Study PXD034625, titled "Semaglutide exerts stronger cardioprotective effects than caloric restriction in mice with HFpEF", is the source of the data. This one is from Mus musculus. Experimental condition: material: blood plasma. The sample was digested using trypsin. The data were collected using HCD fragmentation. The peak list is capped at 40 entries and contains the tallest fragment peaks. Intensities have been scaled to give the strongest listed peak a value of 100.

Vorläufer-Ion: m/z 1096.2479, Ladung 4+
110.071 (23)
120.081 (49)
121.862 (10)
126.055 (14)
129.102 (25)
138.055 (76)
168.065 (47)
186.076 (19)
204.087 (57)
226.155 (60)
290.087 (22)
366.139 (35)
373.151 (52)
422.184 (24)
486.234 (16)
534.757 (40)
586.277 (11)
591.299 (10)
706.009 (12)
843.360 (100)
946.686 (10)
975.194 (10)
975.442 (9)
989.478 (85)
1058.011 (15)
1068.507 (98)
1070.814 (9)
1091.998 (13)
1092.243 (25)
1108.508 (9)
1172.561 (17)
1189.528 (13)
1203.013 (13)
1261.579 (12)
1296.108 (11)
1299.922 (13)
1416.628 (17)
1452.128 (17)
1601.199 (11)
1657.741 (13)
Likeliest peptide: GN(-nh3)AFLDTDNKIEDFTQSC(cam)DLHPGDDLVEALPKPC(cam)PGC(cam)PR
Reliability: outside chance, 35%
Neutral mass: 4380.962 Da
Peak identities: imm. H = 110.07 | imm. F = 120.08 | internal-PK = 226.16 | b4 = 373.15 | y7(2+) = 422.18 | b5 = 486.23 | y9(2+) = 534.76 | y5 = 586.28 | y10(2+) = 591.30 | y7 = 843.36 | y18(2+) = 989.48 | y19(2+) = 1058.01 | y9 = 1068.51 | y28(3+) = 1070.81 | p-17(4+) = 1092.00 | p-17(4+) isotope = 1092.24 | y29(3+) = 1108.51 | b11 = 1172.56 | b21(2+) = 1203.01 | b13 = 1416.63 | b29(2+) = 1601.20 | b30(2+) = 1657.74